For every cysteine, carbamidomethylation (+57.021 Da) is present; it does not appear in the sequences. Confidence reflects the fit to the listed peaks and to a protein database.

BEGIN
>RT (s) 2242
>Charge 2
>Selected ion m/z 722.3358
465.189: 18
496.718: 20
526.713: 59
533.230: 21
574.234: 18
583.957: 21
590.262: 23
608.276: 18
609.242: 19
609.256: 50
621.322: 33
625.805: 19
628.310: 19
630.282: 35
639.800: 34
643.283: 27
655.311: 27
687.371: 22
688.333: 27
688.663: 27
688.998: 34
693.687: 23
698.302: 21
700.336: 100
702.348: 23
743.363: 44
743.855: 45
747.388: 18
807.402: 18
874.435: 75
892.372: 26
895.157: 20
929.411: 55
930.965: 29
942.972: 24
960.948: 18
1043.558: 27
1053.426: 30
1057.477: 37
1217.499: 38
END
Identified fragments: y6 = 700.336, y8 = 929.411, y10²⁺ = 609.256, y10 = 1217.499, y9 = 1057.477, b5 = 630.282, b11²⁺ = 639.800, b10²⁺ = 590.262
Best match: ILCQDNPSHNVF
Certainty: 0.99
PTMs: only the fixed ones
Elemental formula: C62H94N18O20S
Calculated mass: 1442.6612 Da
Explained intensity: 30%
Bonds covered: 7 of 11
Protein match: Serpin B9 (SERPINB9, P50453)
Position in protein: 18-29
Organism: Homo sapiens

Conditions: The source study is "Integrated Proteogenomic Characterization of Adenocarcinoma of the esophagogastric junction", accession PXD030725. Species sampled: Homo sapiens. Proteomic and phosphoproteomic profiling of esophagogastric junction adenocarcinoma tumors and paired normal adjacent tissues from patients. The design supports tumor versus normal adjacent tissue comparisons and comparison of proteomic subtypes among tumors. Conditions of this sample: material: esophagogastric junction tissue. The proteins underwent trypsin digestion. Recorded on autoflex.